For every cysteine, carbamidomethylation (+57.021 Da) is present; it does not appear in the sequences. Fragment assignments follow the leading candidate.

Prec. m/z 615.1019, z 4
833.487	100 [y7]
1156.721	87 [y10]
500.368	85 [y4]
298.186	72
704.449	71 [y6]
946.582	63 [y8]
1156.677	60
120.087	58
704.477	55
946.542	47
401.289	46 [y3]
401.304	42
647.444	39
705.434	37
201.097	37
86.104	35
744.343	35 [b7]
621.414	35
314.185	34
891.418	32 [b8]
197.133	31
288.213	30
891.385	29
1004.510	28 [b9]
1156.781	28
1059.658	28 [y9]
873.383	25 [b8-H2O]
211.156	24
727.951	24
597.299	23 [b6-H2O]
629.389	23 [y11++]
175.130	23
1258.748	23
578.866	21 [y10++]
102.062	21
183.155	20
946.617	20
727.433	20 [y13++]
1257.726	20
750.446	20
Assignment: AELATEEFLPVTPILEGFVILR, strong
Chemical formula: C116H185N25O33; Calculated mass: 2456.3567 Da; Cleavages seen: 11 of 21; Protein match: 26S proteasome non-ATPase regulatory subunit 2 (PSMD2, Q13200); Protein's organism: Homo sapiens; Measured neutral mass: 2456.378 Da

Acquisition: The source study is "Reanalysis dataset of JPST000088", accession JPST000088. This one is from Homo sapiens. The proteins underwent trypsin digestion. MS used: TripleTOF 5600.